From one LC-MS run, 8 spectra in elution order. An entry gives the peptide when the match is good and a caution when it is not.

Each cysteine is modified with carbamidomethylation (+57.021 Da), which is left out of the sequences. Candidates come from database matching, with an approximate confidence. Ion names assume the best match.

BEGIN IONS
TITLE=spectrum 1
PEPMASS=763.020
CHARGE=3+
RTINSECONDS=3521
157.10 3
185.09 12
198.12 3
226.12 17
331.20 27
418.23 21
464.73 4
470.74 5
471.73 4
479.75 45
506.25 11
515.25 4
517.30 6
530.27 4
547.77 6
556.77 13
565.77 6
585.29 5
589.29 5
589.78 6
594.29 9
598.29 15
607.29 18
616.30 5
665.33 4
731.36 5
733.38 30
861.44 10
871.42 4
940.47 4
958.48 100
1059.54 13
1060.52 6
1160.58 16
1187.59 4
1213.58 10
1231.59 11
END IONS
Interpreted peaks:
mz,ion
331.20,y3
418.23,y4
517.30,y5
733.38,y7
861.44,y8
958.48,y9
479.75,y9^2
1059.54,y10
530.27,y10^2
1160.58,y11
731.36,b6
157.10,y3-H2O^2
940.47,y9-H2O
470.74,y9-H2O^2
585.29,b5-NH3
871.42,b8-H3PO4
464.73,b9-H3PO4^2
515.25,b10-H3PO4^2
565.77,b11-H3PO4^2
1231.59,b12-H3PO4
616.30,b12-H3PO4^2
185.09,int(SP)
198.12,int(PQ-CO)
226.12,int(PQ)
Proposed peptides:
1. KRTESEAS[+79.9663]GTTTPQSEVSPSK, 85%
2. KRTES[+79.9663]EASGTTTPQSEVSPSK, 10%
Same sequence; the site is what is uncertain.
Chemical formula: C89H152N27O41P | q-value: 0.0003 | Protein's organism: Caenorhabditis elegans

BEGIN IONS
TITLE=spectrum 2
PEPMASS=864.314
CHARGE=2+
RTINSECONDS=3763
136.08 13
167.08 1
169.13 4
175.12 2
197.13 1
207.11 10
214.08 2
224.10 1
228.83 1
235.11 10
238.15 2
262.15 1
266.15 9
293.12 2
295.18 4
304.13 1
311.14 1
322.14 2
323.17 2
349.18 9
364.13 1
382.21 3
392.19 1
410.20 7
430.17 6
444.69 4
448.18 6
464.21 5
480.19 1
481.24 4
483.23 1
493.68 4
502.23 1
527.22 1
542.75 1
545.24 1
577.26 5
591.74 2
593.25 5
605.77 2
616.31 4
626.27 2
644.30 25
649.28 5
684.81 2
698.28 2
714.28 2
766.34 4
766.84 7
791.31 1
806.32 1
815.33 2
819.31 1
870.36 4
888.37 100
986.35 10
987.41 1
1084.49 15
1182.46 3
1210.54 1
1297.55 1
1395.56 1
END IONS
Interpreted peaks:
mz,ion
175.12,y1
262.15,y2
349.18,y3
464.21,y4
593.25,y5
986.35,y8
493.68,y8^2
1182.46,y10
591.74,y10^2
235.11,b2
322.14,b3
888.37,y8-H3PO4
444.69,y8-H3PO4^2
1084.49,y10-H3PO4
542.75,y10-H3PO4^2
1395.56,y13-H3PO4
698.28,y13-H3PO4^2
304.13,b3-H2O
448.18,b5-H3PO4
545.24,b6-H3PO4
644.30,b7-H3PO4
207.11,a2
815.33,prec-H3PO4^2
169.13,int(PV-CO)
197.13,int(PV)
364.13,int(S[+79.9663]PV)
136.08,Imm-Y
Proposed peptides:
1. YASGS[+79.9663]PVPS[+79.9663]EEDSSR, 90%
2. YAS[+79.9663]GSPVPS[+79.9663]EEDSSR, 5%
Same sequence; the site is what is uncertain.
Chemical formula: C64H100N18O34P2 | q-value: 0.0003 | Protein's organism: Caenorhabditis elegans

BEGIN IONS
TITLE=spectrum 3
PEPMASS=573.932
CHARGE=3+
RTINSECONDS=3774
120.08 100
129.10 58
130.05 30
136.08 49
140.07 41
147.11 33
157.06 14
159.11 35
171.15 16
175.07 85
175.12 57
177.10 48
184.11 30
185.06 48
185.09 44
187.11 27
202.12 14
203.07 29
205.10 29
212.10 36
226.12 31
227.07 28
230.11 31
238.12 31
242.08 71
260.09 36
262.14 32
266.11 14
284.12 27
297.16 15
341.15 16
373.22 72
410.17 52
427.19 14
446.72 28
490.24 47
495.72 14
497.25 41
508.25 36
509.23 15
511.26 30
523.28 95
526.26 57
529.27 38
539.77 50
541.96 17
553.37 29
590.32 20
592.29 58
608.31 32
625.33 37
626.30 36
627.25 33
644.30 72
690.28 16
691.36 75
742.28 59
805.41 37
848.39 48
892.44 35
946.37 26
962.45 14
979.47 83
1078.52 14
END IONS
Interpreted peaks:
mz,ion
175.12,y1
523.28,y4
262.14,y4^2
690.28,y5
495.72,y8^2
230.11,b2
205.10,y3-NH3^2
592.29,y5-H3PO4
691.36,y6-H3PO4
805.41,y7-H3PO4
892.44,y8-H3PO4
446.72,y8-H3PO4^2
979.47,y9-H3PO4
490.24,y9-H3PO4^2
539.77,y10-H3PO4^2
212.10,b2-H2O
284.12,b3-NH3
341.15,b4-NH3
427.19,b5-H2O
526.26,b6-H2O
625.33,b7-H2O
202.12,a2
Proposed peptides:
1. QTAGSVVSSNVS[+79.9663]PNHR, 99%
Chemical formula: C66H111N24O28P | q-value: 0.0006 | Protein's organism: Caenorhabditis elegans

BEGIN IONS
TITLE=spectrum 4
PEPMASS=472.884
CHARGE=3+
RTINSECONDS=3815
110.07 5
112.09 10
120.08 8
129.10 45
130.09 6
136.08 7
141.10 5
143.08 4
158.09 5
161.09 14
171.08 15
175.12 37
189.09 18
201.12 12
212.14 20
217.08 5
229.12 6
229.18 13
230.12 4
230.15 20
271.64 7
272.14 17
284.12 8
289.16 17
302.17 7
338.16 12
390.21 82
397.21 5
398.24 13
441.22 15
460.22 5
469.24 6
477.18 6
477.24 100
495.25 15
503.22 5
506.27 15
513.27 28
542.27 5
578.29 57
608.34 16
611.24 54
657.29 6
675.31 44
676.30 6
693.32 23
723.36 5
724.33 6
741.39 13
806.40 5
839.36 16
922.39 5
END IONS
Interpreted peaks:
mz,ion
175.12,y1
289.16,y2
390.21,y3
477.24,y4
578.29,y5
693.32,y6
806.40,y7
230.15,b2
611.24,b5
724.33,b6
839.36,b7
158.09,y1-NH3
272.14,y2-NH3
460.22,y4-NH3
230.12,y4-H2O^2
675.31,y6-H2O
338.16,y6-H2O^2
212.14,b2-H2O
398.24,b4-H3PO4
513.27,b5-H3PO4
741.39,b7-H3PO4
922.39,b8-H2O
161.09,int(TS-CO)
171.08,int(TS-H2O)
189.09,int(TS)
201.12,int(DL-CO)
217.08,int(DT)
229.12,int(DL)
112.09,Imm-R-NH3
Proposed peptides:
1. KTS[+79.9663]VDLDTSTNR, 95%
2. KT[+79.9663]SVDLDTSTNR, 5%
Same sequence; the site is what is uncertain.
Chemical formula: C53H94N17O26P | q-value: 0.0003 | Protein's organism: Caenorhabditis elegans

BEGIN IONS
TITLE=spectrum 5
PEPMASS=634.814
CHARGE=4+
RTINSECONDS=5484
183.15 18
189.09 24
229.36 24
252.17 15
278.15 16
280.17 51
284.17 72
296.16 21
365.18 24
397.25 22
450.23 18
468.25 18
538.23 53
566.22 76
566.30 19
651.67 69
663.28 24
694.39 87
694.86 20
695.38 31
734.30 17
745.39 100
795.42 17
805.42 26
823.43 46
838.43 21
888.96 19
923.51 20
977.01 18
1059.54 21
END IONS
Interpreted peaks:
mz,ion
284.17,y2
397.25,y3
694.39,y6
823.43,y7
1059.54,y9
694.86,y12^2
745.39,y13^2
838.43,y15^2
888.96,y16^2
695.38,y19^3
189.09,b2
566.22,b5
663.28,b6
805.42,y7-H2O
977.01,y18-H2O^2
468.25,b5-H3PO4
538.23,a5
278.15,int(PPT-H2O)
296.16,int(PPT)
Proposed peptides:
1. TSS[+79.9663]PLPPTSVTTVEHVEPAEIHK, 95%
Chemical formula: C108H175N28O40P | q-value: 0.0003 | Protein's organism: Caenorhabditis elegans

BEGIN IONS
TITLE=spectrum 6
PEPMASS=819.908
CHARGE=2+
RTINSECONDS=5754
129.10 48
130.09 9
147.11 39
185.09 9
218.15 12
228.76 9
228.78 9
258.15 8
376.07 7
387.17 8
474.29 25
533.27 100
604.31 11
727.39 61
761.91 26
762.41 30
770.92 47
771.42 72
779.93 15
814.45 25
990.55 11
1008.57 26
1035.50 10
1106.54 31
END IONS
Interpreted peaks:
mz,ion
147.11,y1
218.15,y2
533.27,y5
604.31,y6
814.45,y8
474.29,b4
1035.50,b9
1106.54,b10
129.10,y1-H2O
130.09,y1-NH3
727.39,b7-H3PO4
1008.57,b10-H3PO4
770.92,prec-H3PO4^2
185.09,int(PS)
387.17,int(APSM)
771.42,prec-H3PO4^2 M+1
Proposed peptides:
1. GFLRPSS[+79.9663]PLAPSMAK, 75%
2. GFLRPS[+79.9663]SPLAPSMAK, 15%
Same sequence; the site is what is uncertain.
Protein's organism: Caenorhabditis elegans

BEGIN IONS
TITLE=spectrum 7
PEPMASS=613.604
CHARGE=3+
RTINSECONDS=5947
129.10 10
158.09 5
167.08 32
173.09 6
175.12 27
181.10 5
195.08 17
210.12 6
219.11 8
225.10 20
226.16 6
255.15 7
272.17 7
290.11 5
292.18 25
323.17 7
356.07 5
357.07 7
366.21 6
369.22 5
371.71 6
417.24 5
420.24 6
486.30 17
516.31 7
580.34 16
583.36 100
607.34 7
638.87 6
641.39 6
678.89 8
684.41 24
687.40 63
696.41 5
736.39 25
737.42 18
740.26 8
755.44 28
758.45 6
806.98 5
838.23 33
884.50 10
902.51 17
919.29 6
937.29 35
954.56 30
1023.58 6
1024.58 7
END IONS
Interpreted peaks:
mz,ion
175.12,y1
272.17,y2
486.30,y4
583.36,y5
292.18,y5^2
684.41,y6
755.44,y7
902.51,y8
225.10,b2
838.23,b7
937.29,b8
158.09,y1-NH3
255.15,y2-NH3
737.42,y7-H2O
369.22,y7-H2O^2
884.50,y8-H2O
740.26,b7-H3PO4
919.29,b8-H2O
173.09,int(AT)
219.11,int(FA)
Proposed peptides:
1. SHS[+79.9663]TDDDVFATPTLPR, 60%
2. SHST[+79.9663]DDDVFATPTLPR, 35%
Same sequence; the site is what is uncertain.
Protein's organism: Caenorhabditis elegans

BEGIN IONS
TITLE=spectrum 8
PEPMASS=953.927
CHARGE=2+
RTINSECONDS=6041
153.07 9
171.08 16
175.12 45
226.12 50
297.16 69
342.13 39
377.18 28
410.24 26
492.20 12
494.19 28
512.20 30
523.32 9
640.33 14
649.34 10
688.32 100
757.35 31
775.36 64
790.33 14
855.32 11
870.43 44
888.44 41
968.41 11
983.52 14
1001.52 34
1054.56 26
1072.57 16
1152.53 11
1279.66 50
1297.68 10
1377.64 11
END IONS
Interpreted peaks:
mz,ion
175.12,y1
377.18,y3
492.20,y4
688.32,y6
855.32,y7
968.41,y8
1152.53,y10
1377.64,y12
342.13,b3
757.35,y7-H3PO4
870.43,y8-H3PO4
983.52,y9-H3PO4
1054.56,y10-H3PO4
1279.66,y12-H3PO4
640.33,y12-H3PO4^2
512.20,b5-H2O
226.12,int(PQ)
297.16,int(PQA)
410.24,int(PQAI)
523.32,int(PQAIL)
Proposed peptides:
1. [-17.0265]-QETSTPQAILS[+79.9663]PVDSDR, 99%
Chemical formula: C76H124N21O34P | Protein's organism: Caenorhabditis elegans

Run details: Sample source (organism): Caenorhabditis elegans. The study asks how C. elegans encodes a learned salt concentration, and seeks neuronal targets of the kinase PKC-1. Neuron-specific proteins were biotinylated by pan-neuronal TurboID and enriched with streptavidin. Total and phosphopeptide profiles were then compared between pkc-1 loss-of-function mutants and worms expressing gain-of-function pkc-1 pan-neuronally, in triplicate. The sample: material: whole animals, neuronal proteins labelled by TurboID; genotype: pan-neuronal pkc-1(A160E) gain of function; pan-neuronal TurboID; time: young adult; extract: streptavidin-enriched proteins, phosphopeptides. Digestion enzyme: trypsin. Instrument: Q Exactive HF; fragmentation: HCD.